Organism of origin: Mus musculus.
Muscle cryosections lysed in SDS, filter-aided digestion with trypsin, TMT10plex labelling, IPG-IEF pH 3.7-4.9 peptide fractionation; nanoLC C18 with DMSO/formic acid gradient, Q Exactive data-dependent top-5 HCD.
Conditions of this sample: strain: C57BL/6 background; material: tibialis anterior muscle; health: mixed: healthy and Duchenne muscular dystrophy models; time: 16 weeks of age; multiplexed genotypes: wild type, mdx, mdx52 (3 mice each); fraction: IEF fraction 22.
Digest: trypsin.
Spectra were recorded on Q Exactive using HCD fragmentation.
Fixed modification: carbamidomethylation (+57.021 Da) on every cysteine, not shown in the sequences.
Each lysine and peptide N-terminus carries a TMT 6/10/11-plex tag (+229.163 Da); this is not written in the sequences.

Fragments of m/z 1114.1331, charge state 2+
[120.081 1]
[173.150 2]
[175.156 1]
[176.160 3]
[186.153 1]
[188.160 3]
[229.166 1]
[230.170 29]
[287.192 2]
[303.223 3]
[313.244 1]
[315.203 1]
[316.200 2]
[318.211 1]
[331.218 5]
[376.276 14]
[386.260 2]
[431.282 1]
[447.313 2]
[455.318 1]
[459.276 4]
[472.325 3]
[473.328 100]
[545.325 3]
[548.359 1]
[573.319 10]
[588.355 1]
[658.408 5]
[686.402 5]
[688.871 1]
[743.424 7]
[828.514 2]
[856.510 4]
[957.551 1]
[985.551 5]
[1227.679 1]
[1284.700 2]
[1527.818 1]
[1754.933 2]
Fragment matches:
ion	m/z
y1 +K	376.276
y2 +P	473.328
y3 +D	588.355
b1 +T	331.218
b2 +Q	459.276
b3 +N	573.319
b4 +L	686.402
b5 +G	743.424
b6 +L	856.510
b7 +E	985.551
b9 +EL	1227.679
b10 +G	1284.700
b14	1754.933
y2-H2O	455.318
a1	303.223
a2	431.282
a3	545.325
a4	658.408
a6	828.514
a7	957.551
intact tag	230.170
Peptide call: TQNLGLEELGIELDPK (confidence 99%)
Calculated mass: 2226.2513 Da
Mass error: +0.2 ppm
Explained intensity: 87%
Bonds covered: 12 of 15
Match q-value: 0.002
Neutral mass: 2226.252 Da
Termini: one end was not made by the enzyme
Residues the ladder does not order: E8-L9, I11-L13